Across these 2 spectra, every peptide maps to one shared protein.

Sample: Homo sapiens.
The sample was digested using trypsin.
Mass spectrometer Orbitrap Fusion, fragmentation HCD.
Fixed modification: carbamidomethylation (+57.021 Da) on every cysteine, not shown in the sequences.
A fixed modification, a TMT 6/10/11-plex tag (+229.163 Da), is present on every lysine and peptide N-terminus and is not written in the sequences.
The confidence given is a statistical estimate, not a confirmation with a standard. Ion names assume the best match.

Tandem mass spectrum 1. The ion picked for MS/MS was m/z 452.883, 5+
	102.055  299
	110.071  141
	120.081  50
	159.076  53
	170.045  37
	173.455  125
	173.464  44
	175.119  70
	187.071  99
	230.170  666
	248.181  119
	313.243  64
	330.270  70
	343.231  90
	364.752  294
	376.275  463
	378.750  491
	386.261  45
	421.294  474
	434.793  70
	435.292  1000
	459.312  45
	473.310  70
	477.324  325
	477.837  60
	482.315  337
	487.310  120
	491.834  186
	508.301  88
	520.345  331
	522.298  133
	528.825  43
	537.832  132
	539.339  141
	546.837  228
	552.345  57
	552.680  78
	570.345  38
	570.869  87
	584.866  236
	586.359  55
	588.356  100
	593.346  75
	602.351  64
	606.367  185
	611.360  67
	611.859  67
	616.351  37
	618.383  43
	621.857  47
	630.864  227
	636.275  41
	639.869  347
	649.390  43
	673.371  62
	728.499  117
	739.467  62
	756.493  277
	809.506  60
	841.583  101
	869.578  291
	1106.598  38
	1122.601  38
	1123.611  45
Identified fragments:
b6++ 435.292
tag ion 230.170
b5++ 378.750
y1+ 376.275
y7++ 639.869
y4++ 482.315
b8++ 520.345
y2+ 477.324
imm E 102.055
b6+ 869.578
b5+ 756.493
b9++ 584.866
y5++ 546.837
y7-H2O++ 630.864
b7++ 491.834
y3+ 606.367
y5-H2O++ 537.832
internal-EK 487.310
a5+ 728.499
a6+ 841.583
y3-H2O+ 588.356
internal-GE 187.071
b4++ 343.231
b11+++ isotope 552.680
y4-H2O++ 473.310
y6++ isotope 611.859
y6++ 611.360
y6-H2O++ 602.351
internal-GEEK 673.371
b5-NH3+ 739.467
b11+++ 552.345
internal-SA 159.076
y2-H2O+ 459.312
b10++ 649.390
internal-EEK 616.351
Ranking:
1) RLVSALIGEEKETK - 0.99

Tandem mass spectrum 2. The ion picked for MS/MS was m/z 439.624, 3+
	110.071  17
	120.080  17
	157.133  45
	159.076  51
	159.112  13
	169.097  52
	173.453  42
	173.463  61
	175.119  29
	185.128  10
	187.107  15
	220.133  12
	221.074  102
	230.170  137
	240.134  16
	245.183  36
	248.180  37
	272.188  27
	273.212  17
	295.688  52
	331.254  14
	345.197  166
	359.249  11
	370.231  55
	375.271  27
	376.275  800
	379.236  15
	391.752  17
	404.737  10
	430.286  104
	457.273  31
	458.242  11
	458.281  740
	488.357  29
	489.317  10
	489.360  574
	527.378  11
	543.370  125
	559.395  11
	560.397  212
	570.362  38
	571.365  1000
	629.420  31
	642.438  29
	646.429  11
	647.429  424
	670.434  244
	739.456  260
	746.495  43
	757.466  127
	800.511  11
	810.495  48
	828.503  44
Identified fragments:
b3+ 571.365
y1+ 376.275
b2+ 458.281
y2+ 489.360
y4+ 647.429
b5-H2O+ 739.456
b4+ 670.434
y3+ 560.397
b1+ 345.197
tag ion 230.170
b5+ 757.466
a3+ 543.370
internal-VS-H2O 169.097
internal-SA 159.076
b6-H2O+ 810.495
internal-AL-CO 157.133
b6+ 828.503
y5+ 746.495
y2++ 245.183
y4-H2O+ 629.420
a4+ 642.438
y3-NH3++ 272.188
internal-VS 187.107
internal-VS-CO 159.112
y1-NH3+ 359.249
a6+ 800.511
internal-AL 185.128
Ranking:
1) DLIVSALK - 0.99

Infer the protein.
A-kinase anchor protein 4 (AKAP4, Q5JQC9).

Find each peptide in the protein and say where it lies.
RLVSALIGEEKETK (429-442), DLIVSALK (543-550).

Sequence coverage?
3% coverage, from 22 of 854 residues.